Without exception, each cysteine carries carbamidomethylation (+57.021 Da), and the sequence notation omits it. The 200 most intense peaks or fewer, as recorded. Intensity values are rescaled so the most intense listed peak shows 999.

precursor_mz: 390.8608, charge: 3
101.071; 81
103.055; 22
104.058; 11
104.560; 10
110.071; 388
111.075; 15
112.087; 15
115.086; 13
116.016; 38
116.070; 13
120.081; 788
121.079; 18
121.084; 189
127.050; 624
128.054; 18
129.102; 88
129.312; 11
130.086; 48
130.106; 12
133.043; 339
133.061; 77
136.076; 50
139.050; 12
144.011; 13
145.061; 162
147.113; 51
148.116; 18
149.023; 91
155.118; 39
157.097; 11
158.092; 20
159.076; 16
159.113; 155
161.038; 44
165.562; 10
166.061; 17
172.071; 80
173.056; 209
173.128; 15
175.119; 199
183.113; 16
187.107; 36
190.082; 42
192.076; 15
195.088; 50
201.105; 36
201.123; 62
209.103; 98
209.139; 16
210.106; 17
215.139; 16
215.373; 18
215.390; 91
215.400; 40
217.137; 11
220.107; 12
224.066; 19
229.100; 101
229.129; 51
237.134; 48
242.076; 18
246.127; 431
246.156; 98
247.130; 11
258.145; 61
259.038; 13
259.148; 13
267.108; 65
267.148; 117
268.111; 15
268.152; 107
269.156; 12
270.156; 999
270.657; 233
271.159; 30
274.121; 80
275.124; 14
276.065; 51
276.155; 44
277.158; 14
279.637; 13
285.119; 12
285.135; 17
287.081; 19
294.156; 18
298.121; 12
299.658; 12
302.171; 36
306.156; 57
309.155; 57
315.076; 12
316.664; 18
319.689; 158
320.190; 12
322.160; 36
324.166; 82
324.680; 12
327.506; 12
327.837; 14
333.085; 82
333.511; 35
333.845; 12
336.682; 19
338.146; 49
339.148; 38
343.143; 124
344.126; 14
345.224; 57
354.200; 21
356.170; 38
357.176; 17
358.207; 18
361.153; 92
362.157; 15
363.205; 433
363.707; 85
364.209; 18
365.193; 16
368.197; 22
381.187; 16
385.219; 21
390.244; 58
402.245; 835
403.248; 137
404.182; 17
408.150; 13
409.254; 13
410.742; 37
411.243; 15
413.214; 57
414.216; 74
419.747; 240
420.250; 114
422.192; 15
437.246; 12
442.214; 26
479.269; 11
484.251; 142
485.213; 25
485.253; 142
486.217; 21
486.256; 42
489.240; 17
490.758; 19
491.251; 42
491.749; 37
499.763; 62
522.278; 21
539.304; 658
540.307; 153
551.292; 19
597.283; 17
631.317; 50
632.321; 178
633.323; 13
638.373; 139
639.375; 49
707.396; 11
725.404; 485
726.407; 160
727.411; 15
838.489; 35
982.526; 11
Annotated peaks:
- y1, 175.119
- y2, 246.156
- y3, 345.224
- y4, 402.245
- y5, 539.304
- y5++, 270.156
- y6, 638.373
- y6++, 319.689
- y7, 725.404
- y7++, 363.205
- y8, 838.489
- y8++, 419.747
- y9++, 499.763
- y9+++, 333.511
- b2, 173.056
- b3, 333.085
- y1-NH3, 158.092
- y2-NH3, 229.129
- y4-NH3, 385.219
- y5-NH3, 522.278
- y7-H2O, 707.396
- y7-H2O++, 354.200
- y8-H2O++, 410.742
- y9-H2O++, 490.758
- y9-NH3++, 491.251
- b3-H2O, 315.076
- a2, 145.061
- int GV-CO, 129.102
- int GV, 157.097
- int SV-CO, 159.113
- int LS-CO, 173.128
- int LS-H2O, 183.113
- int SV, 187.107
- int HG, 195.088
- int LS, 201.123
- int VH-CO, 209.139
- int VH, 237.134
- int CL-CO, 246.127
- int CL, 274.121
- int DC, 276.065
- int VHG, 294.156
- int SVH-H2O, 306.156
- int SVH, 324.166
- int CLS-H2O, 343.143
- int CLS, 361.153
- int HGVA, 365.193
- int SVHG, 381.187
- int LSVH, 437.246
- imm(H), 110.071
- imm(R-NH3), 112.087
- imm(C(cam)), 133.043
- imm(H) isotope, 111.075
- int GV-CO isotope, 130.106
- int CL-CO isotope, 247.130
- y5++ isotope, 270.657
- y5++ 2nd isotope, 271.159
- int CL isotope, 275.124
- y6++ isotope, 320.190
- y9+++ isotope, 333.845
- int CLS isotope, 362.157
- y7++ isotope, 363.707
- y7++ 2nd isotope, 364.209
- y4 isotope, 403.248
- y8-H2O++ isotope, 411.243
- y8++ isotope, 420.250
- y9-NH3++ isotope, 491.749
- y5 isotope, 540.307
- y6 isotope, 639.375
- y7 isotope, 726.407
- y7 2nd isotope, 727.411
Candidate: GDCLSVHGVAR - confident, 99%
Mods: only the fixed ones | Calculated mass: 1169.5611 Da | Precursor error: -0.5 ppm | Bond coverage: 9 of 10 | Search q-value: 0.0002 | Residues the ladder does not order: G1-D2

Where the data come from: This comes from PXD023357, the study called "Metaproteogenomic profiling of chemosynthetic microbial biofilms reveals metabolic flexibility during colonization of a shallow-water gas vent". Sample details: organism: microbial mat metagenome (Epsilon- and Gammaproteobacteria); material: filamentous microbial biofilm; setting: shallow-water marine gas vent, about 3 m depth; extract: total protein, Laemmli buffer and urea, in-gel trypsin digest; method: label-free nanoLC-MS/MS, C18, Q Exactive HF, data-dependent acquisition. The protease here was trypsin.